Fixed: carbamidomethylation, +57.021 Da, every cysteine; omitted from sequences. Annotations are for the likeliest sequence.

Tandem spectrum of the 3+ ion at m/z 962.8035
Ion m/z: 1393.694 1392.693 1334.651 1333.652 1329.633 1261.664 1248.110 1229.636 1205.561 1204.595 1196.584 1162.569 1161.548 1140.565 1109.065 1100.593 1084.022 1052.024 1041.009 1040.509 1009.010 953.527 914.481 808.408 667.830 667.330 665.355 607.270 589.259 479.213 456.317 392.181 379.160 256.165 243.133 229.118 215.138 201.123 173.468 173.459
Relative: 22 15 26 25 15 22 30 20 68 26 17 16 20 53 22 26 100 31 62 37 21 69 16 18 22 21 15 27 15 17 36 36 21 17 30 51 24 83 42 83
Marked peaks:
  1205.561 y12
  1333.652 y13 +K
  667.330 y13++
  1040.509 y20++
  1084.022 y21++ +S
  1140.565 y22++ +I
  1204.595 y23++ +Q
  1248.110 y24++ +S
  1329.633 y25++ +Y
  229.118 b2 +DI
  392.181 b3 +Y
  479.213 b4 +S
  607.270 b5 +Q
  1052.024 y21-CH4SO++
  589.259 b5-H2O
  201.123 a2
  379.160 internal YSQ
  667.830 y13++ iso1
  1041.009 y20++ iso1
  1334.651 y13 iso1
Matches: {"DIYSQISGYDNALIKPLGETGSGQGM[+15.9949]R": 0.90}
PTMs: oxidation on M26
Molecular formula: C123H196N34O44S
Calculated mass: 2885.3865 Da
Backbone bonds with an ion: 8 of 26
Observed mass: 2885.389 Da
Order not shown by the fragments: D1-I2, G8-I14, P16-R27

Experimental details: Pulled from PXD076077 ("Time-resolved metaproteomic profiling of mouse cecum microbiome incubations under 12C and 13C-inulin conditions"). The protease here was trypsin. The instrument was Orbitrap Fusion, and the fragmentation method was HCD.